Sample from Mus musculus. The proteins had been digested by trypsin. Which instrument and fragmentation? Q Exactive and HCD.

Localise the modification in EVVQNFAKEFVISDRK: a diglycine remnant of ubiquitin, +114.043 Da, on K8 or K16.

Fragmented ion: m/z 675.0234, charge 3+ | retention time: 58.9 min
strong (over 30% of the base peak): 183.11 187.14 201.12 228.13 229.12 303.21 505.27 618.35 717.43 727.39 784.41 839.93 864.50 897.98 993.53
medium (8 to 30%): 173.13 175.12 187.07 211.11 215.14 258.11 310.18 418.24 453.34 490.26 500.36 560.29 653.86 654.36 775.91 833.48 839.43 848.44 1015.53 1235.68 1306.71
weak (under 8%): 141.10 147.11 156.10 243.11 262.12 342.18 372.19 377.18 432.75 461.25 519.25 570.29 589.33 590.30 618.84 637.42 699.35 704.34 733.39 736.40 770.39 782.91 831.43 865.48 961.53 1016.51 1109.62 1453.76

Modification at K8 explains y_4 at 505.27, y_5 at 618.35 and y_6 at 717.43; modification at K16 does not. K8 is the modified position, so the peptide reads EVVQNFAK(+114.04)EFVISDRK.

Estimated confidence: high
Marked peaks: 147.11 is y_1 +K, 303.21 is y_2 +R, 418.24 is y_3 +D, 505.27 is y_4 +S, 618.35 is y_5 +I, 717.43 is y_6 +V, 864.50 is y_7 +F, 432.75 is y_7++, 993.53 is y_8 +E, 1235.68 is y_9 +K(+114.04), 1306.71 is y_10 +A, 653.86 is y_10++, 1453.76 is y_11 +F, 727.39 is y_11++, 784.41 is y_12++ +N, 848.44 is y_13++ +Q, 897.98 is y_14++ +V, 229.12 is b_2 +EV, 570.29 is b_5 +VQN, 775.91 is y_12-NH3++, 839.43 is y_13-H2O++, 839.93 is y_13-NH3++, 211.11 is b_2-H2O, 310.18 is b_3-H2O, 699.35 is b_6-H2O, 770.39 is b_7-H2O, 201.12 is a_2, 228.13 is VQ internal, 243.11 is QN internal, 262.12 is NF internal, 342.18 is VQN internal, 372.19 is K(+114.04)E internal, 461.25 is FAK(+114.04) internal, 519.25 is K(+114.04)EF internal, 590.30 is FAK(+114.04)E internal, 654.36 is y_10++ isotope